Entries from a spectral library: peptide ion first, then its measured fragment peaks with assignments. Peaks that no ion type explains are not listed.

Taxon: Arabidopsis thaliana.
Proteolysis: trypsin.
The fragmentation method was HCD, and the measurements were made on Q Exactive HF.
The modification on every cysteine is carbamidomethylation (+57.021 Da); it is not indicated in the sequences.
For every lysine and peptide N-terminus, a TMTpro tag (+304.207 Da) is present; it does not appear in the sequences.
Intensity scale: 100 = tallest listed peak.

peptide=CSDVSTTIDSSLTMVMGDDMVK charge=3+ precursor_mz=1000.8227
[104.053, 7%] (immonium M), [187.144, 4%] (int. TI-CO), [197.129, 4%] (int. TI-H2O), [203.121, 6%] (int. MV-CO), [215.139, 7%] (int. TI),
[231.117, 4%] (int. MV), [233.096, 7%] (int. TM), [284.160, 7%] (int. SLT-H2O), [302.171, 4%] (int. SLT), [305.214, 7%] (cleaved tag),
[330.166, 10%] (int. TID), [419.123, 8%] (int. MGDD), [451.320, 100%] (y1), [465.245, 6%] (b1), [550.389, 33%] (y2),
[667.304, 31%] (b3), [681.428, 21%] (y3), [766.372, 46%] (b4), [796.456, 14%] (y4), [835.394, 5%] (b5-H2O),
[853.404, 25%] (b5), [911.484, 10%] (y5), [936.440, 12%] (b6-H2O), [954.451, 22%] (b6), [968.503, 41%] (y6)
Estimated probability: 0.99

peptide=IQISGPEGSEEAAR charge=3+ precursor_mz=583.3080
[101.071, 19%] (immonium Q), [102.055, 9%] (immonium E), [112.087, 5%] (immonium R-NH3), [155.081, 20%] (int. GP), [158.092, 10%] (y1-NH3),
[175.119, 48%] (y1), [199.108, 17%] (int. PE-CO), [217.082, 5%] (int. SE), [227.103, 16%] (int. PE), [229.130, 7%] (y2-NH3),
[246.156, 6%] (y2), [284.124, 10%] (int. GPE), [305.214, 16%] (cleaved tag), [317.193, 14%] (y3), [390.303, 18%] (a1),
[418.298, 74%] (b1), [446.235, 13%] (y4), [473.217, 10%] (y9^2), [518.362, 7%] (a2), [546.357, 100%] (b2),
[575.278, 9%] (y5), [631.448, 6%] (a3), [659.440, 20%] (b3), [662.310, 15%] (y6), [719.331, 65%] (y7),
[785.483, 6%] (b5-H2O), [803.494, 13%] (b5), [830.363, 15%] (y8-H2O), [848.373, 31%] (y8), [945.425, 23%] (y9),
[1002.447, 21%] (y10), [1089.479, 16%] (y11)
Estimated probability: 0.99

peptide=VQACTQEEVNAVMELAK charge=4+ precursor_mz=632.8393
[101.071, 15%] (immonium Q), [102.055, 11%] (immonium E), [104.053, 8%] (immonium M), [285.155, 5%] (int. VNA), [305.214, 19%] (cleaved tag),
[343.161, 5%] (int. EVN), [376.287, 15%] (a1), [404.282, 100%] (b1), [451.319, 88%] (y1), [522.356, 39%] (y2),
[532.341, 19%] (b2), [603.378, 20%] (b3), [635.440, 11%] (y3), [763.407, 12%] (b4), [764.487, 6%] (y4),
[864.455, 6%] (b5), [895.522, 6%] (y5)
Estimated probability: 0.99